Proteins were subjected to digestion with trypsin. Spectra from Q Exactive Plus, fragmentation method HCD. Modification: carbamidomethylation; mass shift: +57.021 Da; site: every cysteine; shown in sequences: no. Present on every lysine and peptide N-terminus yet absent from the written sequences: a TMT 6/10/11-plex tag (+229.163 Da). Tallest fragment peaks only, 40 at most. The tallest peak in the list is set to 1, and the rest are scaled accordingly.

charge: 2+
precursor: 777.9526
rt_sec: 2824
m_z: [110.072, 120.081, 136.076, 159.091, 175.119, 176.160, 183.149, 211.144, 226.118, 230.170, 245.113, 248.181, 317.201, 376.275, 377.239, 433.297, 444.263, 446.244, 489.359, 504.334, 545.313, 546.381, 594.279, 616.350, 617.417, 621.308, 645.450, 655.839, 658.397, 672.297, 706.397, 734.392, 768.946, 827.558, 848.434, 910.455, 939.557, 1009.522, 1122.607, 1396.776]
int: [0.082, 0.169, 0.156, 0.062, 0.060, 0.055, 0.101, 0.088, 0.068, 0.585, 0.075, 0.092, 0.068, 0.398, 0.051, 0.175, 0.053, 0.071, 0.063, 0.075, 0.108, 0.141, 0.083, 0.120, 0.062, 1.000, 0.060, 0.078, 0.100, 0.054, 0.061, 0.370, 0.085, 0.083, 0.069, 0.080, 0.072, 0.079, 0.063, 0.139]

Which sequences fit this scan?
SEGLYMVLGK (prob. 99%)

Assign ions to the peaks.
136.076 immonium Y
230.170 cleaved tag
317.201 b1
376.275 y1
433.297 y2
446.244 b2
546.381 y3
616.350 b4
645.450 y4
768.946 precursor-H2O²⁺
910.455 b6
939.557 y6
1009.522 b7
1122.607 b8

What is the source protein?
DNA-directed RNA polymerase subunit beta' (rpoC, A0A6P1ZI03), residues 963 to 972.

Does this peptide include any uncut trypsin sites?
No.

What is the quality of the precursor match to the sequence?
From the calculated m/z, 777.9519, an error of +0.9 ppm follows.

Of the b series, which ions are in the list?
b1, b2, b4, b6, b7 and b8.